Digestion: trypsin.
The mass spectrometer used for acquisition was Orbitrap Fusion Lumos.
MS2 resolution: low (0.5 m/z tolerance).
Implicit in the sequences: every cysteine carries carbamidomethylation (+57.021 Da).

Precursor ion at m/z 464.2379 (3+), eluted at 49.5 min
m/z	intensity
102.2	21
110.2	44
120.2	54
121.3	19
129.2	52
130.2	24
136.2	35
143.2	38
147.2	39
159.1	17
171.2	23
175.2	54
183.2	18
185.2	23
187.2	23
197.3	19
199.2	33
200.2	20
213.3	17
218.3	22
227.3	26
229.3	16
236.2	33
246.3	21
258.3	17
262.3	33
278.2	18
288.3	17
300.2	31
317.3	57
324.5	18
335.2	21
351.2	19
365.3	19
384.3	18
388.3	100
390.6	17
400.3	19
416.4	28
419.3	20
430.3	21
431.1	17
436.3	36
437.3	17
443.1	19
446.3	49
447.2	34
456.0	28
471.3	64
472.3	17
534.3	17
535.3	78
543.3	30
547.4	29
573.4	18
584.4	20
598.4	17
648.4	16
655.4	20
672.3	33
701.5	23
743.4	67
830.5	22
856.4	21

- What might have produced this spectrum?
  KADDIEALM(ox)AAAR 99%

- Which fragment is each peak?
  * 159.1 = y3²⁺
* 175.2 = y1
* 246.3 = y2
* 317.3 = y3
* 388.3 = y4
* 430.3 = b4
* 535.3 = y5
* 543.3 = b5
* 573.4 = b11²⁺
* 648.4 = y6
* 672.3 = b6
* 743.4 = b7
* 830.5 = y8-H2O
* 856.4 = b8

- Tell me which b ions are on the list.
  b4, b5, b6, b7, b8 and b11.

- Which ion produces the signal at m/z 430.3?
  The m/z 430.3 peak is b4, meaning the first 4 residues (KADD), charge 1+.